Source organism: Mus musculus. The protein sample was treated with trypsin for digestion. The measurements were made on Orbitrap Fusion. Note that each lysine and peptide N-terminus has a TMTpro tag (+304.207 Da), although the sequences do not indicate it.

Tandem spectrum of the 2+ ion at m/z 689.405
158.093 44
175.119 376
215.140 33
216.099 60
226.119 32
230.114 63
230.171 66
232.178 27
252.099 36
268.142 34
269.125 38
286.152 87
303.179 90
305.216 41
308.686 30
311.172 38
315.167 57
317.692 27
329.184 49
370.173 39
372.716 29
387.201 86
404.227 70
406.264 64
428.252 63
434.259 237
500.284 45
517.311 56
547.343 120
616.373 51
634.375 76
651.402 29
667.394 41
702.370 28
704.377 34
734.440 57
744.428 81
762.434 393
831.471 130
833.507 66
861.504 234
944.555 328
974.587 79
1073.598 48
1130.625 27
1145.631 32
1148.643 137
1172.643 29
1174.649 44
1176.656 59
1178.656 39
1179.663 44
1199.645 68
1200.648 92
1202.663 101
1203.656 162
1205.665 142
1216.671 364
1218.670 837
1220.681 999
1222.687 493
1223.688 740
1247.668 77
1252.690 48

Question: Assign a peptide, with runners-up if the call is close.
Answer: {"ELSQVLTQR": 0.99}

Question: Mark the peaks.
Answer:
158.09	y1-NH3
175.12	y1
286.15	y2-NH3
303.18	y2
305.22	cleaved tag
311.17	internal LSQ-H2O
315.17	internal SQV
329.18	internal LSQ
387.20	y3-NH3
404.23	y3
406.26	a1
428.25	internal LSQV
434.26	b1
500.28	y4-NH3
517.31	y4
547.34	b2
634.38	b3
734.44	a4
762.43	b4
831.47	y7
833.51	a5
861.50	b5
944.56	y8
974.59	b6

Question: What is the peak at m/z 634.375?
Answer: m/z 634.375 is labelled b3, which refers to the first 3 residues (ELS), charge 1+.

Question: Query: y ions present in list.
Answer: y1, y2, y3, y4, y7 and y8.

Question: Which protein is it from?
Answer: F-actin-capping protein subunit beta (Capzb, P47757), residues 261 to 269.